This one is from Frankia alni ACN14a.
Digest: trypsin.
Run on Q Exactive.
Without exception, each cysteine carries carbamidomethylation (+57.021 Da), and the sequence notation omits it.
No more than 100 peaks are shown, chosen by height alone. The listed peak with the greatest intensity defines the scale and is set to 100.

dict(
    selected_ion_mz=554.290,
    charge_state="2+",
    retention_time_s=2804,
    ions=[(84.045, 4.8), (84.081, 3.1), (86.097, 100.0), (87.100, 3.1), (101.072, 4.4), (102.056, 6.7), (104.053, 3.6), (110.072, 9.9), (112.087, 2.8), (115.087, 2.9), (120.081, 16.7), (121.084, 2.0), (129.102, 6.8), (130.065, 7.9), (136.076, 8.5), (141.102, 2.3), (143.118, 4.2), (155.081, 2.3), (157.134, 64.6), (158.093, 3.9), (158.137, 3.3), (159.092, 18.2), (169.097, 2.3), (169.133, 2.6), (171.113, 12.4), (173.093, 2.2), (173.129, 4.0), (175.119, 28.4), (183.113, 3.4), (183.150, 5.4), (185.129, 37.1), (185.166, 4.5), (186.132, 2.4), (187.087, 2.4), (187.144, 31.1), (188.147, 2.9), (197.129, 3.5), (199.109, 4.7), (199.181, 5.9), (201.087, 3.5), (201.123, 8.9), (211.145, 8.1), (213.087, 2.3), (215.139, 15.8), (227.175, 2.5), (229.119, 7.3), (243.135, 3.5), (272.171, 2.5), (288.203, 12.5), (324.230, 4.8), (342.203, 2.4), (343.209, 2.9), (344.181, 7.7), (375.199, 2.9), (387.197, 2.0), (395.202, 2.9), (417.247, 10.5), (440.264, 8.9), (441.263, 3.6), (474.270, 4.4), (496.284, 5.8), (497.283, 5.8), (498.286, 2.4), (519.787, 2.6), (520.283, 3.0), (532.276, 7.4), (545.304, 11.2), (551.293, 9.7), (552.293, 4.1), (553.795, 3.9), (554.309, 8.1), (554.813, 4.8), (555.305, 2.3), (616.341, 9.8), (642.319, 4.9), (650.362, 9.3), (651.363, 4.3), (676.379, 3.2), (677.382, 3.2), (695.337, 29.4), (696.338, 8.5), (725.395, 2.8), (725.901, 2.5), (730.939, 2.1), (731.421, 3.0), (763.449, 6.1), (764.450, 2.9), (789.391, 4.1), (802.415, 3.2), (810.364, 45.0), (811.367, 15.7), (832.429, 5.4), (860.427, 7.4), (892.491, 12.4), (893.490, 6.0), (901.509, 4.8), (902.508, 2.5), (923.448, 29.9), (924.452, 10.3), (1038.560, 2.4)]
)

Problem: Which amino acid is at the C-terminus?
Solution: R, arginine.

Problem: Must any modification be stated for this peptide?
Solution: Negative.

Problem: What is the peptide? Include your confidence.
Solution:
* ALIDYDELR	confident

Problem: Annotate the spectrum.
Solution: 86.10 imm L/I | 157.13 a2 | 810.36 y6 | 185.13 b2 | 923.45 y7 | 695.34 y5 | 175.12 y1 | 215.14 internal-EL-CO | 811.37 y6 M+1 | 288.20 y2 | 417.25 y3 | 924.45 y7 M+1 | 201.12 internal-ID-CO | 696.34 y5 M+1 | 136.08 imm Y | 532.28 y4 | 229.12 internal-ID | 102.06 imm E | 199.18 internal-LI-CO | 84.05 imm E-H2O | 158.09 y1-NH3 | 243.14 internal-EL | 158.14 a2 M+1 | 87.10 imm L/I M+1 | 112.09 imm R-NH3 | 227.18 internal-LI | 186.13 b2 M+1 | 342.20 internal-LID

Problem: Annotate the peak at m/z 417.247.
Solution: The m/z 417.247 peak is y3, meaning the last 3 residues (ELR), charge 1+.

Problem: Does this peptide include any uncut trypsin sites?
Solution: None present.

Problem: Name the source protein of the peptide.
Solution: N(4)-bis(aminopropyl)spermidine synthase C-terminal domain-containing protein (FRAAL5006, Q0RFU5), residues 104 to 112.